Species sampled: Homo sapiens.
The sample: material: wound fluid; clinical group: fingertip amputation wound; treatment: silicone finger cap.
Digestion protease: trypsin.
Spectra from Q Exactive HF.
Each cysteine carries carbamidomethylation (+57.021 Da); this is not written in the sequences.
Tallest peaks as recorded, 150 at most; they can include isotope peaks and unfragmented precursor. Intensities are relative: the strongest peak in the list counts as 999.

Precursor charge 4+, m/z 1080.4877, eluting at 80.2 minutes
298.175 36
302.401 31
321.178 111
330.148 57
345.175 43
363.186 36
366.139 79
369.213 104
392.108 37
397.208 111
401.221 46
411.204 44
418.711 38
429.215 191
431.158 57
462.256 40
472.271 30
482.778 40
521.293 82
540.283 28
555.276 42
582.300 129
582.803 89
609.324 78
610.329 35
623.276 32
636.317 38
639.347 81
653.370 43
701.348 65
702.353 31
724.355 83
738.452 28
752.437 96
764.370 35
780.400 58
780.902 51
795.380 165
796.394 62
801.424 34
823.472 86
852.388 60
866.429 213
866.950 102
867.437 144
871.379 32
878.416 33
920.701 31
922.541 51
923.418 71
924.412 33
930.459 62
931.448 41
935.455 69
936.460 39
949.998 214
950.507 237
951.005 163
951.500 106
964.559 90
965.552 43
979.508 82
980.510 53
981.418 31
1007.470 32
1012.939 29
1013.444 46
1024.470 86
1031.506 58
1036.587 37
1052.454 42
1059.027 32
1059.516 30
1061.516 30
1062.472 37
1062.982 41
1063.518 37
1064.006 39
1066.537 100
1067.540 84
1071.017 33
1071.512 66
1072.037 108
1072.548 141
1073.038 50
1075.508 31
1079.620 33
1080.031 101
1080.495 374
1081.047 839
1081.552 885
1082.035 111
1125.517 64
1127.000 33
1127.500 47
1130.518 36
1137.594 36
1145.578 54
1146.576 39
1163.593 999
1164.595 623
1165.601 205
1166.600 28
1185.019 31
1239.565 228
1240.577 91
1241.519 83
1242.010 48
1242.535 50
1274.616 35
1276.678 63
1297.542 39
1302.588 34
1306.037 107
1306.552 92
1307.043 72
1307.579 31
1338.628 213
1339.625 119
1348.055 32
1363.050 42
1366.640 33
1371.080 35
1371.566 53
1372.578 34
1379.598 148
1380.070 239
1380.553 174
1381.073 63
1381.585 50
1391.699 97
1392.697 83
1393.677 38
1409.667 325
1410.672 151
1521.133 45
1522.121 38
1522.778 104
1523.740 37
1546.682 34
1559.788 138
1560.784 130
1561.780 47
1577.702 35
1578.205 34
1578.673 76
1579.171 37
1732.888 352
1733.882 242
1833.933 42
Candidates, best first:
* (+42.01)-ECCEKPLLEKSHCIAEVENDEM(+15.99)PADLPSLAADFVESK (confidence 20%)
* ECCEKPLLEK(+42.01)SHCIAEVENDEM(+15.99)PADLPSLAADFVESK (confidence 5%)
The site of the modification is ambiguous.
Ion assignments for the leading candidate:
internal-LPS 298.175
y3-H2O 345.175
y3 363.186
internal-PSLA 369.213
internal-PADL 397.208
internal-M(+15.99)PAD 431.158
y4 462.256
internal-PSLAAD 555.276
y11 2+ 582.300
y11 2+ isotope 582.803
y5 609.324
y5 isotope 610.329
y6 724.355
y15 2+ 780.400
y15 2+ isotope 780.902
y7 795.380
y8 866.429
y8 isotope 867.437
y9 979.508
y9 isotope 980.510
y19-NH3 2+ 1024.470
y10 1066.537
y10 isotope 1067.540
precursor 4+ 1080.495
y11-H2O 1145.578
y11-H2O isotope 1146.576
y11 1163.593
y11 isotope 1164.595
y11 2nd isotope 1165.601
y11 3rd isotope 1166.600
b19 2+ 1185.019
y12 1276.678
y13 1391.699
y13 isotope 1392.697
y15 1559.788
y15 isotope 1560.784
y15 2nd isotope 1561.780
b26 2+ 1578.673
b26 2+ isotope 1579.171